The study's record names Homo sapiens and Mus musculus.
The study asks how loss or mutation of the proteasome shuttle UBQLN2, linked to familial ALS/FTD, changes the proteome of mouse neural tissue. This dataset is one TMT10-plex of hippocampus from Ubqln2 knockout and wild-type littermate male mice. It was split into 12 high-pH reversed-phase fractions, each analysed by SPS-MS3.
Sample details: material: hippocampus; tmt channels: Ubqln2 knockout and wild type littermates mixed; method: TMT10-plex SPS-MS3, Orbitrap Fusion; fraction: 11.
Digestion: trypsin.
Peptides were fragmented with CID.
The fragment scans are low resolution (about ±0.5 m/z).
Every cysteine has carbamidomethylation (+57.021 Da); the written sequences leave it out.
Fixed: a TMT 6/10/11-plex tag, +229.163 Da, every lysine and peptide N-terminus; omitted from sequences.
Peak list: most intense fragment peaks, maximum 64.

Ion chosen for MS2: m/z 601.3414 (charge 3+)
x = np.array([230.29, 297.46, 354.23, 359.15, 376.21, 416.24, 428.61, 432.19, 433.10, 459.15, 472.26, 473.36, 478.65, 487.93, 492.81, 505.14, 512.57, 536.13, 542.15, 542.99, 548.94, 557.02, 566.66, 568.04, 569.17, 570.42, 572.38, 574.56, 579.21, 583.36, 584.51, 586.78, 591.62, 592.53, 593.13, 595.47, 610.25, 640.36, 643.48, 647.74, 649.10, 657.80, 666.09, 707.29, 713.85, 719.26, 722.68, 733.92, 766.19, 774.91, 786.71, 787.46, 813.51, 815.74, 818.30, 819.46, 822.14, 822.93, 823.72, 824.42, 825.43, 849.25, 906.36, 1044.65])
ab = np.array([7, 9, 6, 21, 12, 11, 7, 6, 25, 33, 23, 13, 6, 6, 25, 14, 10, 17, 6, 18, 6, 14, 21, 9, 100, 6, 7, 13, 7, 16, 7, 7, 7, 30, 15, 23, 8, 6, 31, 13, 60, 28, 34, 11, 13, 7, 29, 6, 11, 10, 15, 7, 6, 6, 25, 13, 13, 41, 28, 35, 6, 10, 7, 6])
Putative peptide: EIPATSRPSEEK (0.99)
PTMs: only the fixed ones
Monoisotopic mass: 1800.9987 Da
Precursor error: +2.0 ppm
Bond coverage: 8 of 11
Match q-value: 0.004
Precursor neutral mass: 1801.002 Da
Residues whose order the peaks leave open: T5-S6, P8-E10
Assigned peaks: 376.21 = y1+, 505.14 = y2+, 818.30 = y5+, 487.93 = y6++, 666.09 = y10++, 722.68 = y11++, 472.26 = b2+, 569.17 = b3+, 640.36 = b4+, 492.81 = b7++, 649.10 = b10++, 478.65 = y6-H2O++, 359.15 = b1+ or y1-NH3+, 595.47 = p-H2O+++, 819.46 = y5+ iso1